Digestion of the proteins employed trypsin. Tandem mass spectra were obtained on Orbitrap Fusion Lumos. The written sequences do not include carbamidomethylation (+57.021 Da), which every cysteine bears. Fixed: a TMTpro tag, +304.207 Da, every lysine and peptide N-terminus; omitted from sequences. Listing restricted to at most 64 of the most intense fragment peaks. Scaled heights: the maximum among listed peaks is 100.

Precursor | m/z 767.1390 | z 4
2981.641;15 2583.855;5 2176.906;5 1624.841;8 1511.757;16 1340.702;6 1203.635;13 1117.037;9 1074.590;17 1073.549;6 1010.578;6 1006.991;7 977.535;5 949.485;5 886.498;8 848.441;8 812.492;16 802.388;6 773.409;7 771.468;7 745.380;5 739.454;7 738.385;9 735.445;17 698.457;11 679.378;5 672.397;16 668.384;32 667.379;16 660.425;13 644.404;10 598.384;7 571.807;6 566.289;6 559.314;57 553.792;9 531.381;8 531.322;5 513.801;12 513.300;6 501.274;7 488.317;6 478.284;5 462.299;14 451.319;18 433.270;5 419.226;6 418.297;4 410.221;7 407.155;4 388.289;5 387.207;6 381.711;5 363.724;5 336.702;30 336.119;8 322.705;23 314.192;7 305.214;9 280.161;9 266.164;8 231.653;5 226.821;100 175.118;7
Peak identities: 175.118: y1 +R; 501.274: y4 +PQT; 745.380: y6 +PM[+15.9949]; 802.388: y7 +G; 566.289: b2 +NM[+15.9949]; 679.378: b3 +I; 738.385: y7-CH4SO; 848.441: y17-NH3^2+; 305.214: whole tag
Peptide matches: {"NM[+15.9949]ITGAAQMDGAILVVAATDGPM[+15.9949]PQTR": "low"}